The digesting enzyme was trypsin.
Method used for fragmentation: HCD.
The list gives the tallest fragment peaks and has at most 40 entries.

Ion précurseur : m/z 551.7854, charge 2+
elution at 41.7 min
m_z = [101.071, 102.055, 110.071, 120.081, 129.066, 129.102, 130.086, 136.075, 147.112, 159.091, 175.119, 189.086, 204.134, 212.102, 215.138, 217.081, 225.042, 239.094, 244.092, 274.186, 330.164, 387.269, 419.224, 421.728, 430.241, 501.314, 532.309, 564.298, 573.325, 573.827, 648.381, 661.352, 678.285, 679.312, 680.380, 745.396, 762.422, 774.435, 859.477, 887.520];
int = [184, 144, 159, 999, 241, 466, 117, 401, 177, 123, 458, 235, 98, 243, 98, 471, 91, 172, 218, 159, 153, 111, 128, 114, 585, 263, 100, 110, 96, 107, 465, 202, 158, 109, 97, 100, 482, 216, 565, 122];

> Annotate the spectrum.
- 101.071: a2
- 120.081: immonium F
- 129.066: b2
- 175.119: y1
- 212.102: internal-PN
- 244.092: b3
- 274.186: y2
- 387.269: y3
- 421.728: y7-NH3²⁺
- 430.241: y7²⁺
- 501.314: y4
- 648.381: y5
- 745.396: y6-NH3
- 762.422: y6
- 859.477: y7

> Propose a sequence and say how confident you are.
AGDPNFNIVR
How sure: 99%

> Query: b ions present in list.
b2 and b3.